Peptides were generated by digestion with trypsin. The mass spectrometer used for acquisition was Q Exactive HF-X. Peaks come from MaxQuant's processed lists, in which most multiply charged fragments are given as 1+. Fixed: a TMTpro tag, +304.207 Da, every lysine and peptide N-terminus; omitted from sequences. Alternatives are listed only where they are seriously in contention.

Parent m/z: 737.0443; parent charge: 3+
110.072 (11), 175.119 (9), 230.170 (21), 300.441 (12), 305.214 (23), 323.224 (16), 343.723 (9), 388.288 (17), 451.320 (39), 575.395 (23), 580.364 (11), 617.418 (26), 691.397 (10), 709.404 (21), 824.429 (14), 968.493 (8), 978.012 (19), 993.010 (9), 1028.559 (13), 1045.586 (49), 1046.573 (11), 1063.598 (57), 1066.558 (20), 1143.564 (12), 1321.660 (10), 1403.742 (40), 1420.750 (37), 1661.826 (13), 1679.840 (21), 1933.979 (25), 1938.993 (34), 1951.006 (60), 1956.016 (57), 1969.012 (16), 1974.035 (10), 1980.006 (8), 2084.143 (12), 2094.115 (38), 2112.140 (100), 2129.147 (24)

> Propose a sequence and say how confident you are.
1. RRS(+79.97)FPDIEDEEK [firm]

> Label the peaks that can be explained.
451.320 is y1; 580.364 is y2; 709.404 is y3; 824.429 is y4; 1066.558 is y6; 617.418 is b2; 1143.564 is b6; 691.397 is y3-H2O; 343.723 is b3-H3PO4++; 1045.586 is b6-H3PO4; 305.214 is cleaved tag

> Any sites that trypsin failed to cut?
2 skipped, after R1 and R2.

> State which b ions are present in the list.
b2 and b6.

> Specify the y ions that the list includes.
y1, y2, y3, y4 and y6.